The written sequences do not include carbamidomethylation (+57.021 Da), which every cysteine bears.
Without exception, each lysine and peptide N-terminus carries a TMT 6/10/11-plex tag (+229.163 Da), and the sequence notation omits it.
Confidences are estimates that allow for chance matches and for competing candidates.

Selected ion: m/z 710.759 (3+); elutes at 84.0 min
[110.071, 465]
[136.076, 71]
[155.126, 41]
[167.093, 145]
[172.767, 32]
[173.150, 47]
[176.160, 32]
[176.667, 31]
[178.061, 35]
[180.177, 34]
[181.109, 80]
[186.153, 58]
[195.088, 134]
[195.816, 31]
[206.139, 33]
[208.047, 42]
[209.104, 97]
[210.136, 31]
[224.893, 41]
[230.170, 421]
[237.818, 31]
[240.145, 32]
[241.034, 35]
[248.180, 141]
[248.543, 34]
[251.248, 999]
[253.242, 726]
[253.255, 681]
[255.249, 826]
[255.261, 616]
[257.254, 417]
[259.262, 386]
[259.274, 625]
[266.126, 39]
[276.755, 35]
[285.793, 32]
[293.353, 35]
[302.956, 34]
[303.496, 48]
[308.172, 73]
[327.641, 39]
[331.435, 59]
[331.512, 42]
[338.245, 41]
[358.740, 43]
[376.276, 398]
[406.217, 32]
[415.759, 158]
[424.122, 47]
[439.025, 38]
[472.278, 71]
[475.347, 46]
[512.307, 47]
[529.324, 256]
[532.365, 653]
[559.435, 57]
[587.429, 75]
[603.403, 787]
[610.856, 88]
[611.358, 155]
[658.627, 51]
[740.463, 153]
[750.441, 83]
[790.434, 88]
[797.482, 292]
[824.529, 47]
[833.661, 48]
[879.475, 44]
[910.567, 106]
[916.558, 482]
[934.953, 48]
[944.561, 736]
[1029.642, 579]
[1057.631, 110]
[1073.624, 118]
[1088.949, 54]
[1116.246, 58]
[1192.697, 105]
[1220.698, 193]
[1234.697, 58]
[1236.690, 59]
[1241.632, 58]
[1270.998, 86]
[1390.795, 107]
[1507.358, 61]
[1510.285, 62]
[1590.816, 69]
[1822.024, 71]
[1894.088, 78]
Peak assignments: 376.276 y1+ +K | 475.347 y2+ +V | 532.365 y3+ +G | 603.403 y4+ +A | 740.463 y5+ +H | 797.482 y6+ +G | 910.567 y7+ +L | 1073.624 y8+ +Y | 587.429 b1+ +K | 358.740 b2++ +E | 415.759 b3++ +N | 944.561 b4+ +N | 1057.631 b5+ +I | 529.324 b5++ | 1220.698 b6+ +Y | 610.856 b6++ | 1390.795 b8+ +LG | 559.435 a1+ | 916.558 a4+ | 1029.642 a5+ | 266.126 int(GHA) | 308.172 int(LGH) | 110.071 immonium H | 136.076 immonium Y | 230.170 intact tag
Peptide call: KENNIYLGHAGVK [high, 90%]
Elemental formula: C88[13C]12H163N22[15N]3O25 | Matched intensity: 43% | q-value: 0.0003

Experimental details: The sample originates from Mytilus galloprovincialis. The proteins had been digested by trypsin. Instrument for these spectra: LTQ Orbitrap Elite.